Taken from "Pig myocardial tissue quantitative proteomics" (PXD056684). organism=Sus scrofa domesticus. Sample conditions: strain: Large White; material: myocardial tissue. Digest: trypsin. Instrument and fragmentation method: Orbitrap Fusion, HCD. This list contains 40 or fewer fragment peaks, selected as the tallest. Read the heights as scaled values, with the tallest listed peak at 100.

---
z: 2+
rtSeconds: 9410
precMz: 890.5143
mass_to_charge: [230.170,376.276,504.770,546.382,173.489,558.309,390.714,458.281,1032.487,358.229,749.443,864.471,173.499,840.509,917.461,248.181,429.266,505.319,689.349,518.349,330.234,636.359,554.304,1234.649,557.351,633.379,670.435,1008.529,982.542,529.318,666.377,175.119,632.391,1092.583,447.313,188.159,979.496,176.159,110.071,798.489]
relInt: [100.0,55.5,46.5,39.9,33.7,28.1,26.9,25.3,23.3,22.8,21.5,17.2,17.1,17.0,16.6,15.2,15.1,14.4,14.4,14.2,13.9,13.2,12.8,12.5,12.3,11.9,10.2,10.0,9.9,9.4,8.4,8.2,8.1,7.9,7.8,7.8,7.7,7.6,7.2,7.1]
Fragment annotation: 230.170 is tag ion | 376.276 is y1 | 458.281 is b1 | 546.382 is y3 | 557.351 is b2 | 670.435 is b3 | 798.489 is b4 | 982.542 is y7 | 1092.583 is y8-18 | 1234.649 is b8
Rank 1: (tmt)-K(succ)VLQSFSDGLK(tmt)
Probability: 90%
PTMs: a TMT 6/10/11-plex tag on the N-terminus, succinylation on K1 and a TMT 6/10/11-plex tag on K11
Calculated mass: 1779.0184 Da
Intensity explained: 37%
Bond coverage: 6 of 10
Measured neutral mass: 1779.014 Da
Residues whose order the peaks leave open: S5-D8, G9-L10